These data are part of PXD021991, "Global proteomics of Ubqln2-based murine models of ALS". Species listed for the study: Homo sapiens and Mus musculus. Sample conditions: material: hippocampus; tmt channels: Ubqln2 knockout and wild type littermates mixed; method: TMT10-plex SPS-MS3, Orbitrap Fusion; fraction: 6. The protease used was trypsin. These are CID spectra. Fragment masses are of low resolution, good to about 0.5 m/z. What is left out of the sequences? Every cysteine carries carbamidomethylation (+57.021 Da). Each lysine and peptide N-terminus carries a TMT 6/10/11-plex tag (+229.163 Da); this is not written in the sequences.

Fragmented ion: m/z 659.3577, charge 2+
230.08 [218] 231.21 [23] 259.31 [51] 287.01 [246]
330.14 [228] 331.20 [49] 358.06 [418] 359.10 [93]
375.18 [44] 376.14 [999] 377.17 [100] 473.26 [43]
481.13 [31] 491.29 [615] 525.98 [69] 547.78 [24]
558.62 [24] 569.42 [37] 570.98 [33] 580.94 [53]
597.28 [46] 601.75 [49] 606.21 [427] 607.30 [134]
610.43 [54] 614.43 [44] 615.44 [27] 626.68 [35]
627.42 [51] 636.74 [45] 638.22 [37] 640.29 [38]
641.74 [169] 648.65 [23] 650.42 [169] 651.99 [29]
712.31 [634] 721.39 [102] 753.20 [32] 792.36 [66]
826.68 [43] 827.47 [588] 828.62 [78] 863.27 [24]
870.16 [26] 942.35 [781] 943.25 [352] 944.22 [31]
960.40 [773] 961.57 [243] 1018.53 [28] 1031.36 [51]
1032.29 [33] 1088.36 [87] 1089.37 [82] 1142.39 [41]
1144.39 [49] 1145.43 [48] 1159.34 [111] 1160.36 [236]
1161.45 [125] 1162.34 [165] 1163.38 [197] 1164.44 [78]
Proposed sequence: GAPAADDDK
Confidence: confident, 99%
Theoretical neutral mass: 1316.6978 Da
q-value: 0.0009
Neutral mass: 1316.701 Da
Residues whose order the peaks leave open: none
Peak assignments:
- y1 +K, 376.14
- y2 +D, 491.29
- y3 +D, 606.21
- y4 +D, 721.39
- y5 +A, 792.36
- y6 +A, 863.27
- y7 +P, 960.40
- y8 +A, 1031.36
- b1 +G, 287.01
- b2 +A, 358.06
- b5 +PAA, 597.28
- b6 +D, 712.31
- b7 +D, 827.47
- b8 +D, 942.35
- y2-H2O, 473.26
- a2, 330.14
- precursor-H2O 2+, 650.42
- b2 iso1, 359.10
- y1 iso1, 377.17
- y3 iso1, 607.30
- b7 iso1, 828.62
- b8 iso1, 943.25
- y7 iso1, 961.57
- y8 iso1, 1032.29